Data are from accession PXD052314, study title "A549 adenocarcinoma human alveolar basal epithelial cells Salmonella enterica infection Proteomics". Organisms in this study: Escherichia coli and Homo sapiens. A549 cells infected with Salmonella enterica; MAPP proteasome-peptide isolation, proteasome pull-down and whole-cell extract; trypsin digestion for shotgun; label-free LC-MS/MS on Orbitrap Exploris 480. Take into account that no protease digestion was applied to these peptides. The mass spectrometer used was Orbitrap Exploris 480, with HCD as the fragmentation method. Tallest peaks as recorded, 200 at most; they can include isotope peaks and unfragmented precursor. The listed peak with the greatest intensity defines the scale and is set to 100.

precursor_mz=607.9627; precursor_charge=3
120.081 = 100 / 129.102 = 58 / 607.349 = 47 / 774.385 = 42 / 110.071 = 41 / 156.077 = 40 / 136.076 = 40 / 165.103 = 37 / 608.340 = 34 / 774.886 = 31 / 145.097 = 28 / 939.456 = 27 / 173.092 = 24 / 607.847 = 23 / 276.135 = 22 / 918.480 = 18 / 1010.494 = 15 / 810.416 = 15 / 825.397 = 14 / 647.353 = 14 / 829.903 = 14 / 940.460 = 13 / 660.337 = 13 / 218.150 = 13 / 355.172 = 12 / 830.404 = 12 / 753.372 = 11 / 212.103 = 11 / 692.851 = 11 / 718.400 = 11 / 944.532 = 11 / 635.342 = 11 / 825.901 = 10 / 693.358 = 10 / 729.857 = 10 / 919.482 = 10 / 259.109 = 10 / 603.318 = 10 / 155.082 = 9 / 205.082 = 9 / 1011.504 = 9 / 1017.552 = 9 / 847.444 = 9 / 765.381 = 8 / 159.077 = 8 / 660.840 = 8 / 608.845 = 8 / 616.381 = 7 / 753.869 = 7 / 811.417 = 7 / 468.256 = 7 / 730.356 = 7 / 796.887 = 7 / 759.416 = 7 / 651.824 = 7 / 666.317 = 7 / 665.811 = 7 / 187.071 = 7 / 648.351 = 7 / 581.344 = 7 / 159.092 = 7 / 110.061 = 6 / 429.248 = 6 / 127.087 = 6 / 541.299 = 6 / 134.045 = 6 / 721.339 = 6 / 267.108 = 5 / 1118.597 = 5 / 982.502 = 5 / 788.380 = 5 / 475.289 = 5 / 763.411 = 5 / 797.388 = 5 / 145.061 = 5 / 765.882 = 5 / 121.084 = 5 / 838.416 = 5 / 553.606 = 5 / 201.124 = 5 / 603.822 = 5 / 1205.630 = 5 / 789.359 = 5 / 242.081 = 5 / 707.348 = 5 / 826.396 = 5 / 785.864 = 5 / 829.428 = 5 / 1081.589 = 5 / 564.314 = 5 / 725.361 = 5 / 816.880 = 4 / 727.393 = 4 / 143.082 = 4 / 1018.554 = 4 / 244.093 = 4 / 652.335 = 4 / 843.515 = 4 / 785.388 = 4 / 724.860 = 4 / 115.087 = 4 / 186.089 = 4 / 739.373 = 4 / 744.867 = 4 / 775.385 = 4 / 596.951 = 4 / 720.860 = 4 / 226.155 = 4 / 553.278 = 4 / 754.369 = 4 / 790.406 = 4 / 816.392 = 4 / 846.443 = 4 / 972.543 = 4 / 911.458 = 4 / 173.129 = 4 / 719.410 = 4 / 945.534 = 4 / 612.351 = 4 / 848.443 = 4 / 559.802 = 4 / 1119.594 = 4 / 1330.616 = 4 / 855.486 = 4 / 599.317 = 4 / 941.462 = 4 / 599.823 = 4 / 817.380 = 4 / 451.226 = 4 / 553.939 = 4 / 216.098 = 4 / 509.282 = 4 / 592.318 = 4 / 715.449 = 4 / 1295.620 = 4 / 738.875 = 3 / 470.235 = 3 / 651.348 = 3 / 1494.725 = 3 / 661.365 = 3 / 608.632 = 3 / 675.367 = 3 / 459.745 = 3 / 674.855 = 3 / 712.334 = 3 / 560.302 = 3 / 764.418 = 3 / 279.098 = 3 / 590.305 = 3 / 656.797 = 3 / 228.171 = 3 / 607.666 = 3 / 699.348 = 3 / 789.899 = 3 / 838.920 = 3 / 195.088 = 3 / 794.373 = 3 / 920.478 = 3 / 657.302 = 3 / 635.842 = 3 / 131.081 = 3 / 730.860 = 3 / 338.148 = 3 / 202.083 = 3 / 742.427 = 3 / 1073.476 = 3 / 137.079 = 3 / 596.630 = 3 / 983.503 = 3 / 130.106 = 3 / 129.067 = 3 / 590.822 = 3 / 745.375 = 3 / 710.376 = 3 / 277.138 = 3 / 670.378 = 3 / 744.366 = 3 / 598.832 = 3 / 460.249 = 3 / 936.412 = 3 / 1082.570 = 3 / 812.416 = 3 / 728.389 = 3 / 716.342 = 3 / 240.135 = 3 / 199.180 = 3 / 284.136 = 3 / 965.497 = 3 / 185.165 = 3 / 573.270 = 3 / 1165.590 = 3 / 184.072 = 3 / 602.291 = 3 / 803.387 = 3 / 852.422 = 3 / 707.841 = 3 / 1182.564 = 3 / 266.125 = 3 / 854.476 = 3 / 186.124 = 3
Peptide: ATGSGENSTVAEHLIAQH
Conf.: 0.99
Other possibilities: none
Molecular formula: C75H120N24O29 | Calculated monoisotopic mass: 1820.8653 Da | Precursor error: +0.5 ppm | Share of listed intensity explained: 29% | Backbone bonds with an ion: 16 of 17 | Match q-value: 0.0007 | Protein's organism: Homo sapiens | Observed mass: 1820.866 Da | Order not fixed by the main ion series: A1-T2
Labelled peaks: y_1 156.077; y_2 284.136; y_3 355.172; y_4 468.256; y_5 581.344; y_6 718.400; y_7 847.444; y_8 918.480; y_8^2 459.745; y_9 1017.552; y_9^2 509.282; y_10 1118.597; y_10^2 559.802; y_11 1205.630; y_11^2 603.318; y_12^2 660.337; y_13^2 724.860; y_14^2 753.372; y_15^2 796.887; y_16^2 825.397; b_2 173.092; y_2-H2O 266.125; y_2-NH3 267.108; y_3-NH3 338.148; y_4-NH3 451.226; y_5-NH3 564.314; y_7-H2O 829.428; y_12-NH3^2 651.824; y_13-NH3^2 716.342; y_14-H2O^2 744.366; y_15-NH3^2 788.380; y_16-H2O^2 816.392; y_16-NH3^2 816.880; b_2-H2O 155.082; b_3-H2O 212.103; a_2 145.097; prec-NH3^3 602.291; internal-GSG-H2O 184.072; internal-GSG 202.083; imm(H) 110.071; y_8^2 iso1 460.249; y_10^2 iso1 560.302; y_11^2 iso1 603.822; y_12^2 iso1 660.840; y_6 iso1 719.410; y_13^2 iso1 725.361; y_14-H2O^2 iso1 744.867; y_14-H2O^2 iso2 745.375; y_14^2 iso1 753.869; y_14^2 iso2 754.369; y_15^2 iso1 797.388; y_16-NH3^2 iso1 817.380; y_16^2 iso1 825.901; y_16^2 iso2 826.396; y_7 iso1 848.443; y_8 iso1 919.482; y_8 iso2 920.478; y_9 iso1 1018.554; y_10 iso1 1119.594